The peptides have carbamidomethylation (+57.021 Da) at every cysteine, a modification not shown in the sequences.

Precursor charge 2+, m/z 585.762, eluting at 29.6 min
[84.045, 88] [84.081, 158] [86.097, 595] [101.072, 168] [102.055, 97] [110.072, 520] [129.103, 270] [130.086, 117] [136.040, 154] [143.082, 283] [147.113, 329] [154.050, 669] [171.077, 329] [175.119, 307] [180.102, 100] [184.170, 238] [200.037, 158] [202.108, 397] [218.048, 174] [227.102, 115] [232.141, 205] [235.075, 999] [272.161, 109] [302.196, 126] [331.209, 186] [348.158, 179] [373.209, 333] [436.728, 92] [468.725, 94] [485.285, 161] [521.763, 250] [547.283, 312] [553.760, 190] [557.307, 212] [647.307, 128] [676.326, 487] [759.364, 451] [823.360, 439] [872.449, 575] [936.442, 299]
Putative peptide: SM(ox)IM(ox)ESEVGR, probability 0.99
Elemental formula: C45H79N13O19S2
Share of listed intensity explained: 53%
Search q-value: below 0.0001
From protein: Protein containing ALS2cr12 (ALS2CR12) signature (B0507.8, Q22882)
Organism: Caenorhabditis elegans
Measured neutral mass: 1169.509 Da
Peaks accounted for: 84.045 imm. E-H2O; 86.097 imm. L/I; 102.055 imm. E; 171.077 b2-CH4SO; 175.119 y1; 232.141 y2; 235.075 b2; 331.209 y3; 348.158 b3; 436.728 y8-CH4SO++; 468.725 y8++; 547.283 y5; 553.760 p-CH4SO++; 676.326 y6; 759.364 y7-CH4SO; 823.360 y7; 872.449 y8-CH4SO; 936.442 y8

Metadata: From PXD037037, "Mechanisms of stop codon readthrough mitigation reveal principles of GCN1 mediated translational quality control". Organisms in this study: Caenorhabditis elegans and Homo sapiens. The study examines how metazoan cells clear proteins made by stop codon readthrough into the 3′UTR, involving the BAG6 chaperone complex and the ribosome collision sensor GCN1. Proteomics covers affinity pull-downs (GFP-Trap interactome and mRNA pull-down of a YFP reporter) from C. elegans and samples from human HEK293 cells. Digestion: trypsin. How were the spectra acquired? On Q Exactive HF, using HCD.